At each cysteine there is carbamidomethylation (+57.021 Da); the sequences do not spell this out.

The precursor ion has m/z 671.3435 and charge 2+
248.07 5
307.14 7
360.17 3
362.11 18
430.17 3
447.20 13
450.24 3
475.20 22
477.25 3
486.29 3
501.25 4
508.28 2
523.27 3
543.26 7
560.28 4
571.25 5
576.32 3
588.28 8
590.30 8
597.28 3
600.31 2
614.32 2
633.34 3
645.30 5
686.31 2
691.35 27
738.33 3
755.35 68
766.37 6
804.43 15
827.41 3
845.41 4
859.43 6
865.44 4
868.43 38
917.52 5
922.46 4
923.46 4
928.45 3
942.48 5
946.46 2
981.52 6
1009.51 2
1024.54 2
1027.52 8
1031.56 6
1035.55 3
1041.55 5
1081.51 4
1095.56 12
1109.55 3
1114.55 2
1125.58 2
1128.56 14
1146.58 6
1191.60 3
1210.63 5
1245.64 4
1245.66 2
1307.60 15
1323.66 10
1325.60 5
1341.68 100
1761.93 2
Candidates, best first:
1. HGLTELDVGICK	probable, 90%
Mods: only the fixed ones; Elemental formula: C57H96N16O19S; Calculated mass: 1340.6758 Da; Precursor error: -2.5 ppm; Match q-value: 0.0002; Protein match: Pseudouridylate synthase 7 homolog (Pus7, Q91VU7); Position in protein: 106-117; Observed mass: 1340.672 Da; Residues whose order the peaks leave open: H1-E5, C11-K12
Assignments: 307.14 is y2, 477.25 is y4, 576.32 is y5, 633.34 is b6-H2O, 691.35 is y6, 766.37 is b7, 804.43 is y7, 865.44 is b8, 922.46 is b9, 1035.55 is b10, 1341.68 is p

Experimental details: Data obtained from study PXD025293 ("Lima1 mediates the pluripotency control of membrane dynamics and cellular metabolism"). The sample derives from Mus musculus. The study examines the role of Lima1 in mouse embryos and pluripotent stem cells, including its control by the naive pluripotency circuit and its function in membrane blebbing and mitochondrial energetics. This proteomics dataset identifies potential Lima1 interactors by proximity-dependent biotinylation followed by enrichment of biotinylated peptides. Recorded for this sample: treatment: proximity-dependent biotinylation of Lima1 interactors; extract: anti-biotin antibody enrichment of biotinylated peptides. The protein sample was treated with trypsin for digestion. Data were collected on timsTOF Pro. These are deconvoluted peaks, so an ion of higher charge, the precursor included, can appear at its 1+ m/z.